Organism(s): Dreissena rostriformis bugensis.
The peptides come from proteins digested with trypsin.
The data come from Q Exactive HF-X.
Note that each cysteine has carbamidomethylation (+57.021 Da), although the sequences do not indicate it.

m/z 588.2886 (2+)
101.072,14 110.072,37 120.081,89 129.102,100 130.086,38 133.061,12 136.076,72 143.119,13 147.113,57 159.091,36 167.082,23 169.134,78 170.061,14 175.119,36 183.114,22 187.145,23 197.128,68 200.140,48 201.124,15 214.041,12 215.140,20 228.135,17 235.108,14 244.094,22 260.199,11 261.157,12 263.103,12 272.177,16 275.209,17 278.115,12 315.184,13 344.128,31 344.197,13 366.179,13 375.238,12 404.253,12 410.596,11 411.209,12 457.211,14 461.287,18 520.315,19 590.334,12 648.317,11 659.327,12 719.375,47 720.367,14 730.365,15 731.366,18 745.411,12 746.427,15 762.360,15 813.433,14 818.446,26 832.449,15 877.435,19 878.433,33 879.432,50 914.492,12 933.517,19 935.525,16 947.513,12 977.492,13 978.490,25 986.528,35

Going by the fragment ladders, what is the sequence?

Precursor m/z = 588.2886, charge = 2+, neutral mass = 1174.563 Da.

y ladder as read from the C-terminus, with water plus a proton (19.018) as the base:
y1 147.113: +128.095 = K
y2 275.209: +128.096 = K
y3 461.287: +186.078 = W
y4 590.334: +129.047 = E
y5 719.375: +129.041 = E
y6 832.449: +113.074 = L/I
End of the y ladder to MH+: 343.12 = an unresolved gap

The b series is read from the N-terminus and starts from a proton (1.007):
b ion 344.128: +343.121 = an unresolved gap
b ion 457.211: +113.083 = L/I

Sequence with mass gaps: <gap 343.121>LEEWKK. L = Leu or Ile.

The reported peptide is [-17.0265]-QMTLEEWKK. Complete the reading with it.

343.121 = [-17.0265]-QMT (calculated 343.120)
The whole peptide comes to 1174.569 Da, against 1174.563 measured.

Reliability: 99%
Matched peaks:
101.072,imm. Q
129.102,y1-H2O+
130.086,y1-NH3+
147.113,y1+
159.091,imm. W
275.209,y2+
344.128,b3+
457.211,b4+
461.287,y3+
590.334,y4+
719.375,y5+
832.449,y6+
933.517,y7+